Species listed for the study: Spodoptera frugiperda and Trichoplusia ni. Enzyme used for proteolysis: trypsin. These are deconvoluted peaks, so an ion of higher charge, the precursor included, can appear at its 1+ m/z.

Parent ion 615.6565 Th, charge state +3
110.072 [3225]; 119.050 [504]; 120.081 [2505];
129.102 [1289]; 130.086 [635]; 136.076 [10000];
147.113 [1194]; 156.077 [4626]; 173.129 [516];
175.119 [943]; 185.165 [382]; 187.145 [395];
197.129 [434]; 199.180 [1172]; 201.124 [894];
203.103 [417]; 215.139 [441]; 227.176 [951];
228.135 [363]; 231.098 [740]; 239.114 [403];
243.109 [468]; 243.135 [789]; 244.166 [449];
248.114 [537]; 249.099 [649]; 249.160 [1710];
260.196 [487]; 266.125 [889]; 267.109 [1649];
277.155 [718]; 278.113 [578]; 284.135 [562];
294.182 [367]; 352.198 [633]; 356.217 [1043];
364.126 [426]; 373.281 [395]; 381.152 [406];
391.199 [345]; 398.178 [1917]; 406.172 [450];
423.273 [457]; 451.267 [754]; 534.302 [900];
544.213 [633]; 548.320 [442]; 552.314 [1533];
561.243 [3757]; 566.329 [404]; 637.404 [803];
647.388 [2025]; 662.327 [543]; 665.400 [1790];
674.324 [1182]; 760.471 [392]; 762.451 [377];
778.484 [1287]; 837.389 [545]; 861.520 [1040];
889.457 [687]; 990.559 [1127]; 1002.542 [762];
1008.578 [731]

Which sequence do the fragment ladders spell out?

Given a precursor m/z of 615.6565 and a charge of 3+, the neutral mass equals 1843.948 Da.

y-ion series, C-terminus onward, starting at 19.018 (water plus a proton):
y1 156.077: +137.059 = H
y2 284.135: +128.058 = Q
y3 398.178: +114.043 = N
y4 561.243: +163.065 = Y
y5 674.324: +113.081 = L/I
y6 837.389: +163.065 = Y
Interval from the last y ion to the full peptide (MH+): 1007.57 = an open gap

In the b series, reading runs from the N-terminus and begins at a proton (1.007):
b2 201.124: +200.117 = tentatively L/I + S, or T + V, order unknown
b4 451.267: +250.143 = tentatively H + L/I, order unknown
b5 552.314: +101.047 = T
b6 665.400: +113.086 = L/I
b7 778.484: +113.084 = L/I
b9 1008.578: +230.094 = tentatively E + T, or M + V, order unknown

The steps fix [gap 200.117][gap 250.143]TLL[gap 230.094]YLYNQH, where a mass stands for residues that they leave open. L = Leu or Ile.

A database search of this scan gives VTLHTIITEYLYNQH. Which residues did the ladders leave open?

VT weighs 200.116, for the gap of 200.117.
LH weighs 250.143, for the gap of 250.143.
TE weighs 230.090, for the gap of 230.094.
Whole peptide: calculated 1843.947 Da, measured 1843.948.

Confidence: confident, 99%
Fragment assignments:
- y(1), 156.077
- y(2), 284.135
- y(3), 398.178
- y(4), 561.243
- y(5), 674.324
- y(6), 837.389
- b(2), 201.124
- b(4), 451.267
- b(5), 552.314
- b(6), 665.400
- b(7), 778.484
- b(9), 1008.578
- y(2)-H2O, 266.125
- y(2)-NH3, 267.109
- y(3)-NH3, 381.152
- y(4)-NH3, 544.213
- b(5)-H2O, 534.302
- b(6)-H2O, 647.388
- b(7)-H2O, 760.471
- b(8)-H2O, 861.520
- b(9)-H2O, 990.559
- a(2), 173.129
- a(4), 423.273
- a(6), 637.404
- int. TL-CO, 187.145
- int. TL-H2O, 197.129
- int. II-CO, 199.180
- int. TE-CO, 203.103
- int. TL, 215.139
- int. II, 227.176
- int. TE, 231.098
- int. HT, 239.114
- int. NQ, 243.109
- int. YL-CO, 249.160
- int. YL, 277.155
- int. YN, 278.113
- int. TLH, 352.198
- int. LYN, 391.199
- int. YNQ, 406.172
- imm(H), 110.072
- imm(Y), 136.076